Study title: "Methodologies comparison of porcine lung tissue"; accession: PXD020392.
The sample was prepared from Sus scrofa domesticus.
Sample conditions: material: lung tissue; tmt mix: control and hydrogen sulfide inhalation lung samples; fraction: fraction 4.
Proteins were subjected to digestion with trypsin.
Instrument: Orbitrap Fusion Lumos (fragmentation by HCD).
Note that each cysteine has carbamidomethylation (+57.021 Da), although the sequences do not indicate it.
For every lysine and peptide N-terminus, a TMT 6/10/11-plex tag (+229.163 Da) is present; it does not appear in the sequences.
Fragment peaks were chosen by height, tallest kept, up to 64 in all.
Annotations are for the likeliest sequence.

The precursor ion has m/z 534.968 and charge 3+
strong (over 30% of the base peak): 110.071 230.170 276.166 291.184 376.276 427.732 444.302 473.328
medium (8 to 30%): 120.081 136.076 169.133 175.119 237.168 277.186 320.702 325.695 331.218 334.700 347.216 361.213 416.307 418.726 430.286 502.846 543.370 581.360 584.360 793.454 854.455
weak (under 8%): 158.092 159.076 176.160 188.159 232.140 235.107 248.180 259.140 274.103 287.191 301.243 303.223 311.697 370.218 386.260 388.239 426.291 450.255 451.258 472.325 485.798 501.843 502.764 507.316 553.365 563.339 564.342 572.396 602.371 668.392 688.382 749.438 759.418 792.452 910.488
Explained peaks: 473.328 [y2], 230.170 [whole tag], 444.302 [b2], 376.276 [y1], 427.732 [b6(2+)], 291.184 [b3(2+)], 110.071 [H immonium], 334.700 [b4(2+)], 325.695 [b4-H2O(2+)], 331.218 [b1], 418.726 [b6-H2O(2+)], 581.360 [b3], 120.081 [F immonium], 854.455 [b6], 237.168 [y2(2+)], 361.213 [b5-H2O(2+)], 584.360 [y3-H2O], 416.307 [a2], 553.365 [a3], 502.764 [y7-H2O(2+)], 370.218 [b5(2+)], 426.291 [b2-H2O], 274.103 [int SAD], 303.223 [a1], 159.076 [int SA], 602.371 [y3], 749.438 [y4], 668.392 [b4]
First choice: TLHSADFEPK
Confidence: 99%
Modified residues: only the fixed ones | Chemical formula: C67[13C]8H117N15[15N]2O21 | Monoisotopic mass: 1601.8819 Da | Matched intensity: 70% | Bond coverage: 9 of 9 | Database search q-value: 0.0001 | Observed mass: 1601.882 Da